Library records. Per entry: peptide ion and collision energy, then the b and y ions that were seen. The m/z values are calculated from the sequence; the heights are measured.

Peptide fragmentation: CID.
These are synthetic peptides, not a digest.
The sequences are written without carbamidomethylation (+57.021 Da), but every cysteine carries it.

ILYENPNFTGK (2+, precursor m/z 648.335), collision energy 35
    204.134;0.03 <y2>
    227.175;0.22 <b2>
    305.182;0.12 <y3>
    390.239;0.10 <b3>
    452.250;0.05 <y4>
    519.281;0.15 <b4>
    535.251;0.56 <y9++>
    566.293;0.03 <y5>
    591.793;0.12 <y10++>
    633.324;0.22 <b5>
    663.346;0.61 <y6>
    730.377;0.01 <b6>
    777.389;0.51 <y7>
    844.420;0.01 <b7>
    906.432;0.35 <y8>
    991.488;0.08 <b8>
    1069.495;1.00 <y9>
    1092.536;0.04 <b9>
    1149.557;0.03 <b10>
    1182.579;0.03 <y10>

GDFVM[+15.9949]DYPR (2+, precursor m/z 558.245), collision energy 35
    175.119;0.04 <y1>
    272.172;0.56 <y2>
    320.124;0.23 <b3>
    349.152;0.01 <y5++>
    398.687;0.11 <y6++>
    419.193;0.19 <b4>
    435.235;0.22 <y3>
    472.221;0.77 <y7++>
    529.734;0.02 <y8++>
    550.262;0.27 <y4>
    566.228;0.08 <b5>
    681.255;0.13 <b6>
    697.297;1.00 <y5>
    796.366;0.30 <y6>
    844.318;0.44 <b7>
    941.371;0.04 <b8>
    943.434;0.05 <y7>

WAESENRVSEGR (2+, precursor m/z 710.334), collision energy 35
    232.140;0.41 <y2>
    258.124;0.06 <b2>
    352.196;0.02 <y6++>
    361.183;0.03 <y3>
    387.166;0.05 <b3>
    409.217;0.33 <y7++>
    448.215;0.17 <y4>
    474.198;0.04 <b4>
    517.255;1.00 <y9++>
    530.246;0.03 <b9++>
    547.283;0.24 <y5>
    581.776;0.12 <y10++>
    603.241;0.02 <b5>
    617.295;0.10 <y11++>
    703.385;0.03 <y6>
    817.427;0.09 <y7>
    873.385;0.14 <b7>
    972.453;0.08 <b8>
    1033.502;0.02 <y9>
    1059.485;0.07 <b9>
    1162.545;0.01 <y10>
    1188.528;0.66 <b10>
    1245.549;0.13 <b11>

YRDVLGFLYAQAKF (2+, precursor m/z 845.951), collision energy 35
    294.181;0.12 <y2>
    320.172;0.06 <b2>
    365.218;0.12 <y3>
    426.224;0.01 <b7++>
    435.199;0.14 <b3>
    482.766;0.01 <b8++>
    493.277;0.07 <y4>
    494.269;0.03 <y8++>
    534.267;0.13 <b4>
    564.314;0.26 <y5>
    579.321;0.02 <y10++>
    599.816;0.04 <b10++>
    628.856;0.11 <y11++>
    647.351;0.31 <b5>
    663.846;0.09 <b11++>
    686.369;0.04 <y12++>
    699.364;0.33 <b12++>
    704.373;0.15 <b6>
    727.377;0.29 <y6>
    763.412;0.21 <b13++>
    764.420;0.35 <y13++>
    851.441;0.15 <b7>
    964.525;0.74 <b8>
    987.530;0.11 <y8>
    1044.551;0.19 <y9>
    1127.588;0.64 <b9>
    1157.635;0.06 <y10>
    1198.625;0.48 <b10>
    1256.704;0.09 <y11>
    1326.684;0.66 <b11>
    1371.731;0.11 <y12>
    1397.721;1.00 <b12>
    1525.816;0.01 <b13>
    1527.832;0.02 <y13>

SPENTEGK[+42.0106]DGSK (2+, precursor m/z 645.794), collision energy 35
    185.092;0.05 <b2>
    234.145;0.04 <y2>
    291.166;0.32 <y3>
    314.135;0.20 <b3>
    317.164;0.03 <y6++>
    381.685;0.01 <y7++>
    406.193;0.33 <y4>
    428.178;0.18 <b4>
    432.209;0.04 <y8++>
    443.201;0.02 <b8++>
    489.230;0.05 <y9++>
    500.715;0.03 <b9++>
    529.225;0.14 <b5>
    553.752;0.12 <y10++>
    572.741;0.09 <b11++>
    576.299;0.14 <y5>
    602.278;0.83 <y11++>
    633.320;1.00 <y6>
    658.268;0.08 <b6>
    715.289;0.02 <b7>
    762.363;0.62 <y7>
    863.411;0.53 <y8>
    885.395;0.08 <b8>
    977.453;0.65 <y9>
    1000.422;0.30 <b9>
    1057.443;0.03 <b10>
    1106.496;0.27 <y10>
    1144.475;0.08 <b11>

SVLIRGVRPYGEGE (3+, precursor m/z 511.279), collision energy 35
    148.060;0.01 <y1>
    187.108;0.11 <b2>
    205.082;0.08 <y2>
    300.192;0.01 <b3>
    441.288;0.10 <b8++>
    489.814;0.01 <b9++>
    571.346;0.05 <b10++>
    599.856;0.03 <b11++>
    616.823;0.06 <y11++>
    651.262;0.04 <y6>
    664.378;0.61 <b12++>
    673.365;1.00 <y12++>
    692.888;0.24 <b13++>